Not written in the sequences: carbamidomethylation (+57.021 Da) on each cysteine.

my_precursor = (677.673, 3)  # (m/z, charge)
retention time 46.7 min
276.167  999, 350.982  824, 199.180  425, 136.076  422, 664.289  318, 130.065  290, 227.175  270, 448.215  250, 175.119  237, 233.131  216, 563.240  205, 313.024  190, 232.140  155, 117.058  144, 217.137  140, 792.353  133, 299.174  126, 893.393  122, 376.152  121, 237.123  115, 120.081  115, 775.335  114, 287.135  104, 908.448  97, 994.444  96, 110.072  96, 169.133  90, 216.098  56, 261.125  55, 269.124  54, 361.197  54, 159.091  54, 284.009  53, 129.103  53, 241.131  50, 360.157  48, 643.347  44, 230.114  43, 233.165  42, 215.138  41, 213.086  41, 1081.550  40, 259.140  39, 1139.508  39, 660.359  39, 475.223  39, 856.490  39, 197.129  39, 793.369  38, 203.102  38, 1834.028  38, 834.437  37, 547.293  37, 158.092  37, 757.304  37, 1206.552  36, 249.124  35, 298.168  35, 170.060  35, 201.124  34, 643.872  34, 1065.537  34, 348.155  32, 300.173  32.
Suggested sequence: ILANTFITYTTQTDGDTR [0.99]
Molecular formula: C88H139N23O32
Calculated monoisotopic mass: 2029.9956 Da
Matched intensity: 54%
Backbone bonds with an ion: 9 of 17
Measured neutral mass: 2029.997 Da
Order not fixed by the main ion series: A3-Y9, G15-D16
What each peak is: [(120.081, "F immonium"), (136.076, "Y immonium"), (158.092, "y1-NH3"), (175.119, "y1"), (197.129, "IT-H2O internal"), (199.180, "a2"), (203.102, "TT internal"), (215.138, "IT internal"), (216.098, "y4-NH3++"), (227.175, "b2"), (230.114, "TQ internal"), (249.124, "TF internal"), (259.140, "y2-NH3"), (269.124, "ANT-H2O internal"), (276.167, "y2"), (287.135, "ANT internal"), (299.174, "LAN internal"), (448.215, "y4"), (563.240, "y5"), (643.347, "b6-NH3"), (664.289, "y6"), (792.353, "y7"), (856.490, "b8-H2O"), (893.393, "y8"), (994.444, "y9"), (1139.508, "y10-H2O")]

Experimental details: Sample: Homo sapiens. The peptides result from digestion with trypsin. Ion dissociation was performed by HCD.